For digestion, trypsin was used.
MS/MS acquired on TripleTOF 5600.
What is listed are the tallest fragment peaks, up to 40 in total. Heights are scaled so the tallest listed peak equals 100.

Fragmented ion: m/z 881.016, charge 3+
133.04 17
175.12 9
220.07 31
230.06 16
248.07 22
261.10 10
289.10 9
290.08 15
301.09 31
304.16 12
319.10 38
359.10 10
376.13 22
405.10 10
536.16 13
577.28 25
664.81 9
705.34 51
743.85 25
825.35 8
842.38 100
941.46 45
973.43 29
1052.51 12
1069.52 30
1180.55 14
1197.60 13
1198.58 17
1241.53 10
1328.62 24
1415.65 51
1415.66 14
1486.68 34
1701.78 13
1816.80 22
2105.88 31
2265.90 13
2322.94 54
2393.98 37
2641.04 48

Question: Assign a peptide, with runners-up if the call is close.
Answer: {"C(cam)SAGC(cam)C(cam)EDSQASMQQVHQC(cam)IER": "almost certain"}

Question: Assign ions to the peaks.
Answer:
ion	m/z
y1	175.12
y2	304.16
y4	577.28
y5	705.34
y6	842.38
y7	941.46
y8	1069.52
y10	1328.62
y10++	664.81
y11	1415.65
y12	1486.68
y12++	743.85
y14	1701.78
y15	1816.80
y16++	973.43
y17	2105.88
y18	2265.90
y19	2322.94
y20	2393.98
b2	248.07
b3	319.10
b4	376.13
b5	536.16
y6-NH3	825.35
y8-NH3	1052.51
y9-NH3	1180.55
b2-H2O	230.06
b3-H2O	301.09
a1	133.04
a2	220.07
parent	2641.04
internal-C(cam)E	290.08
internal-C(cam)ED	405.10